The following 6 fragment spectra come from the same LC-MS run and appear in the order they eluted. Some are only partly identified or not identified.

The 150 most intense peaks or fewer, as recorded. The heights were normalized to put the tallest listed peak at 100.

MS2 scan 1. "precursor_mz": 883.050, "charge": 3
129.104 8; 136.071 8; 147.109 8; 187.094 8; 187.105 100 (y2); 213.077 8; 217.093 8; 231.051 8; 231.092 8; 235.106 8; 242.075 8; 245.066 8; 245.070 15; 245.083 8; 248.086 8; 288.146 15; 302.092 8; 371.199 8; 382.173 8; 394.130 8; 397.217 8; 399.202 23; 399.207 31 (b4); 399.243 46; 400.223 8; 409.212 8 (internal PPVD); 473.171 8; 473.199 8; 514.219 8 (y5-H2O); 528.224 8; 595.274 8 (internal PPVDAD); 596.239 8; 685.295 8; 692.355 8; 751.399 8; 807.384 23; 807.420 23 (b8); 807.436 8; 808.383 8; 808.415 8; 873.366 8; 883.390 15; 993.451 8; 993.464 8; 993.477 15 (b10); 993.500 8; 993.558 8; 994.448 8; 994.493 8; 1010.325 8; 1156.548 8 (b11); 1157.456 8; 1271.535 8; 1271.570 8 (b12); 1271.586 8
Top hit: NAGRPPVDADYDEGDADDELDETPA
Certainty: 90%
Chemical formula: C108H159N29O49
Backbone bonds with an ion: 6 of 24
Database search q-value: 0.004

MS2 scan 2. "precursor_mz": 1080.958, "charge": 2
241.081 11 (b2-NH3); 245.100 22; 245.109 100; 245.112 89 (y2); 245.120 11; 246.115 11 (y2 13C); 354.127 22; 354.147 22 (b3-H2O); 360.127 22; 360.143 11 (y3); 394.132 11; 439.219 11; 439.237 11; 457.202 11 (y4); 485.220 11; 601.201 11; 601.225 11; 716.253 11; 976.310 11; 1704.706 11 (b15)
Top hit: EQNLIPADDSDDDYIPDPE
Certainty: 60%
Alternative assignments: anything else [40%]

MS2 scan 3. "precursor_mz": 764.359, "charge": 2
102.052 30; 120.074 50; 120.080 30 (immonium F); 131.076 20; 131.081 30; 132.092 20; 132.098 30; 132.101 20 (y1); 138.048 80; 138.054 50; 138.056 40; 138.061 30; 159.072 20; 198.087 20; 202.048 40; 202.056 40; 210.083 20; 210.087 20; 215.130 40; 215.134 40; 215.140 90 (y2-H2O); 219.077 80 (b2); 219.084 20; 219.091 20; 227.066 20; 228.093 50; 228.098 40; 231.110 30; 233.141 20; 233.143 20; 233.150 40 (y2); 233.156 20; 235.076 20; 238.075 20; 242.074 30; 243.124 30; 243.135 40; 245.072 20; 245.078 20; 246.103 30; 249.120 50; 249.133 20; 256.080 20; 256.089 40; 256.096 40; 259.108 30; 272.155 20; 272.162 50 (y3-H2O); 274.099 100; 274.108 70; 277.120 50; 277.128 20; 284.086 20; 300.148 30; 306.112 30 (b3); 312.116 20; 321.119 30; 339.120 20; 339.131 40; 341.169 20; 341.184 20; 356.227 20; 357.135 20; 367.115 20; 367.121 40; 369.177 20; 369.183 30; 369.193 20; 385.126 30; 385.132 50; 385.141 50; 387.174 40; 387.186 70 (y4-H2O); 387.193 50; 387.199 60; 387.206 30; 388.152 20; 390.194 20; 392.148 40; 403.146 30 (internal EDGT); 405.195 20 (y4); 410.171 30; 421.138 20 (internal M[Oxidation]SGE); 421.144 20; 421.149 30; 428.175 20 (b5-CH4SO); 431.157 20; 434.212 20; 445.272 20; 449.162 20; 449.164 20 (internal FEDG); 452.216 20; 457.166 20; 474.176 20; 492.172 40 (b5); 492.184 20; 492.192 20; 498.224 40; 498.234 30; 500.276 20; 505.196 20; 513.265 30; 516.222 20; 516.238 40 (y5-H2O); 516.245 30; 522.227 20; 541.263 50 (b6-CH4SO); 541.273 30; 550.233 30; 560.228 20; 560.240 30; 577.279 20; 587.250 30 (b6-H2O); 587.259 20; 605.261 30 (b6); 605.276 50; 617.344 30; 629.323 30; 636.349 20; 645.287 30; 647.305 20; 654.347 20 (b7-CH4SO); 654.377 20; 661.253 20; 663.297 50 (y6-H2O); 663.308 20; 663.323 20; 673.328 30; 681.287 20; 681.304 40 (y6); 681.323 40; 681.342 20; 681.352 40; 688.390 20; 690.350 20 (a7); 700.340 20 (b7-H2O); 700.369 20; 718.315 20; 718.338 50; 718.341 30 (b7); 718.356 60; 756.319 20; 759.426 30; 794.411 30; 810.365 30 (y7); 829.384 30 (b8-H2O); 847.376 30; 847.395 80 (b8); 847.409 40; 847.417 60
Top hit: AM[Oxidation]SGELLEFEDGTL
Certainty: 99%
Chemical formula: C65H102N14O26S
Backbone bonds with an ion: 9 of 13
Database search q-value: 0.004

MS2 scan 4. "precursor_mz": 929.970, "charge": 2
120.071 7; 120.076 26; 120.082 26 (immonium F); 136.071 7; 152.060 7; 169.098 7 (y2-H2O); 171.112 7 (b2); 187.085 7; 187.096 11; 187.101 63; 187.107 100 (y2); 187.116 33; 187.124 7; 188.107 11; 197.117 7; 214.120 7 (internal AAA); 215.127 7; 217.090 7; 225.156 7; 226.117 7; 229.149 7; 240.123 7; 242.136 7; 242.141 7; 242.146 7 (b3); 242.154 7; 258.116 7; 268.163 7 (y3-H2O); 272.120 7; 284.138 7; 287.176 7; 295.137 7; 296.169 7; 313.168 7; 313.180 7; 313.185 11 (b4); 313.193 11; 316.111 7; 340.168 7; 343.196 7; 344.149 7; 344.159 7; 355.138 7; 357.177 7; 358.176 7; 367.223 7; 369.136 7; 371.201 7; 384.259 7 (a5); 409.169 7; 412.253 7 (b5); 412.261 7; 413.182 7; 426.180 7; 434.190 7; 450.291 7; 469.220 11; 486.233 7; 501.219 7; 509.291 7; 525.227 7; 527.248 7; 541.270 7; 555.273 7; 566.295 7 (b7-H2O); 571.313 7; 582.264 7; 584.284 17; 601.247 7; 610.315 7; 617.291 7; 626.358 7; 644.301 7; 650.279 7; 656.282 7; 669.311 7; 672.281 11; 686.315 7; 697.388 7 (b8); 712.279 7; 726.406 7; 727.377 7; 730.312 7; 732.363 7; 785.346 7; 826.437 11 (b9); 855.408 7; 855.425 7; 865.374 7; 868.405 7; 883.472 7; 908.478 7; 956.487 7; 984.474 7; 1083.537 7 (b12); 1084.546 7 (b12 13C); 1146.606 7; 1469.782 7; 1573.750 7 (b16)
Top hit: VAAAVGDLEGAELDDFVPA
Certainty: 99%
Chemical formula: C82H127N19O30
Backbone bonds with an ion: 9 of 18
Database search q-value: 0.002

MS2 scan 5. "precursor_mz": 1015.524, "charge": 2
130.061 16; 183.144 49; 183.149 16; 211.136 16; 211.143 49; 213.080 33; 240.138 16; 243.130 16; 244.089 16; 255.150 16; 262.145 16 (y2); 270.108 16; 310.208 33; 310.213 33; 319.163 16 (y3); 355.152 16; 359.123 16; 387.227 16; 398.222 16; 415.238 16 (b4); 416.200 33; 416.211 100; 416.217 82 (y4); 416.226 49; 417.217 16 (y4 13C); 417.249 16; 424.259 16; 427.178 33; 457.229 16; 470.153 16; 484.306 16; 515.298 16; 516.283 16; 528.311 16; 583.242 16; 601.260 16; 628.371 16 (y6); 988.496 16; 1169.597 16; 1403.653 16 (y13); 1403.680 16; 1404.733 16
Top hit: FGLPIVLDTDSEDIVPGDK
Certainty: 80%
Alternative assignments: anything else [20%]

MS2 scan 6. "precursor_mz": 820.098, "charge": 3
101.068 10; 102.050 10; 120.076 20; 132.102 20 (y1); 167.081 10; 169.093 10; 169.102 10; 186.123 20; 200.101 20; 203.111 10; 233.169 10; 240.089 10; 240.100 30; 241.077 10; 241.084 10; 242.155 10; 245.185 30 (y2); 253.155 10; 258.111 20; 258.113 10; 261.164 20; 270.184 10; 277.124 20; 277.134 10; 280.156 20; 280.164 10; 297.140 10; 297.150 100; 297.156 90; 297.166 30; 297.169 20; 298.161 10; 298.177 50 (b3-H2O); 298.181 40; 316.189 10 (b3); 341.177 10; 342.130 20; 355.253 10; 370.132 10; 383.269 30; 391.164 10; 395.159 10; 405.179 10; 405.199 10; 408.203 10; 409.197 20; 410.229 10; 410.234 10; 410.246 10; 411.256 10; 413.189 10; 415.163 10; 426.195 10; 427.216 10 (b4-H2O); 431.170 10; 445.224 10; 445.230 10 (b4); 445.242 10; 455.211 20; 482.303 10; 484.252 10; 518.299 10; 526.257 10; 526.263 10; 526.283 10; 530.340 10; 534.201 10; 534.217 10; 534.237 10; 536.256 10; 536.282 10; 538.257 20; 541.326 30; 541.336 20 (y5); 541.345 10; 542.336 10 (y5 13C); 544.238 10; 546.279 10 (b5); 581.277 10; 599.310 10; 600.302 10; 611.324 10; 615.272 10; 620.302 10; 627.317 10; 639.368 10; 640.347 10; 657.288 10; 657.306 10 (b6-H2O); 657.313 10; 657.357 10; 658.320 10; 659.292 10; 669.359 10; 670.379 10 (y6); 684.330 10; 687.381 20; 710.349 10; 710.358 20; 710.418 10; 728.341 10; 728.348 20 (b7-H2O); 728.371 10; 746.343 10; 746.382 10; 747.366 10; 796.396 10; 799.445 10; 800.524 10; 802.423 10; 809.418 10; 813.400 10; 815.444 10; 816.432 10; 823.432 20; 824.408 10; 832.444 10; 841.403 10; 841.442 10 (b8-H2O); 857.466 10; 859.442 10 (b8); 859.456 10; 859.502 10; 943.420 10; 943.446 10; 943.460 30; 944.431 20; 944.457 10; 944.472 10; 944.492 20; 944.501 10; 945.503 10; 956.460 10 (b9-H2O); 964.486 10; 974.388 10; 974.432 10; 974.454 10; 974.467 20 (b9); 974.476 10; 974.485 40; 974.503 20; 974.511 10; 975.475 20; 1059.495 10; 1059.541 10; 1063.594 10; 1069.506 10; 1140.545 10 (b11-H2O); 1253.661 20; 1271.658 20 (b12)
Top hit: TTIETEALDPSLIFEQEPAQIL
Certainty: 90%
Chemical formula: C110H176N24O39
Backbone bonds with an ion: 10 of 21
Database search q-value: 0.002

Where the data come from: Biological source: Chlamydomonas reinhardtii. Peptides were produced with trypsin as the protease. The mass spectrometer was TripleTOF 5600.